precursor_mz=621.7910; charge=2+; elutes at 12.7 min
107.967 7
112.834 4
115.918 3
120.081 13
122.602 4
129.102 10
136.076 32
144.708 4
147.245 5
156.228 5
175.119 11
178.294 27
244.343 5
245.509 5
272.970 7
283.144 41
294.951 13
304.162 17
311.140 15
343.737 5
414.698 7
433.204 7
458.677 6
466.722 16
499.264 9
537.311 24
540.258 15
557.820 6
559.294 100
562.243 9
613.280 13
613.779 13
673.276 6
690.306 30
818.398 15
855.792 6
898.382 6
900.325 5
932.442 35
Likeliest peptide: YFNKQEEER
Match confidence: firm, 99%
Modifications: none; Chemical formula: C54H79N15O19; Theoretical neutral mass: 1241.5677 Da; Error: -0.2 ppm; Matched intensity: 51%; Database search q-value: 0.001; Protein's organism: Xenopus laevis; Order taken from the database: none
Peaks accounted for: a2 283.144, y7 932.442, immonium Y 136.076, y5 690.306, y2 304.162, y7(2+) 466.722, y8(2+) 540.258, y6 818.398, b2 311.140, precursor-NH3(2+) isotope 613.779, immonium F 120.081, precursor-NH3(2+) 613.280, y1 175.119, y4 562.243, y3 433.204, y5-NH3 673.276

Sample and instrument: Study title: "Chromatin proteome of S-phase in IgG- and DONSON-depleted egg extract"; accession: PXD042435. Derived from Xenopus laevis. Experimental condition: material: egg extract replicating chromatin; fraction: band 04. Cleaved with trypsin. Recorded on Orbitrap Fusion Lumos.